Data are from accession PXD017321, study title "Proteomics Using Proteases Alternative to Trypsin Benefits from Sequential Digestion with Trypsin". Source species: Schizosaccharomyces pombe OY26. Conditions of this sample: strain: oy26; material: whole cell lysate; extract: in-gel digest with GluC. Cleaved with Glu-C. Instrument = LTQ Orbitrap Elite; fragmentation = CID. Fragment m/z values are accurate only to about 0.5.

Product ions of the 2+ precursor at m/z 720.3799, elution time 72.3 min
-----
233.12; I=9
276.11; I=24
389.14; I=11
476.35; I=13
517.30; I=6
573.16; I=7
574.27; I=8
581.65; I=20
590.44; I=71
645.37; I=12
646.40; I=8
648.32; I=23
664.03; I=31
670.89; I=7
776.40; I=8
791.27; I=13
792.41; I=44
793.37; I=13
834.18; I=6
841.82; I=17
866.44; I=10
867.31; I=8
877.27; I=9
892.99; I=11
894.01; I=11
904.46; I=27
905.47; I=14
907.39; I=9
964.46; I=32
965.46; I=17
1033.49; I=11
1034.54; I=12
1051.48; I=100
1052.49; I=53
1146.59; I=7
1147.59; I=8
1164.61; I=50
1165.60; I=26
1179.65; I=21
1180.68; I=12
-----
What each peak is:
y_2 +KE	276.11
y_5 +NAI	574.27
y_6 +A	645.37
y_7 +F	792.41
y_8 +D	907.39
y_9 +G	964.46
y_10 +S	1051.48
y_11 +K	1179.65
y_11^2	590.44
y_12^2 +F	664.03
b_4	476.35
b_6 +GD	648.32
b_8 +FA	866.44
b_11 +NAI	1164.61
b_11-H2O	1146.59
b_11-NH3	1147.59
a_2	233.12
y_3 or b_3	389.14
b_10-H2O or y_10-H2O	1033.49
b_10-NH3 or y_10-NH3	1034.54
y_7 iso1	793.37
y_9 iso1	965.46
y_10 iso1	1052.49
b_11 iso1	1165.60
y_11 iso1	1180.68
Potential peptides:
#1 LFKSGDFANAIKE	0.99
Mods: none; Molecular formula: C66H102N16O20; Error: -0.3 ppm; Explained intensity: 78%; Bond coverage: 9 of 12; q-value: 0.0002; Species: Schizosaccharomyces pombe; Neutral mass: 1438.745 Da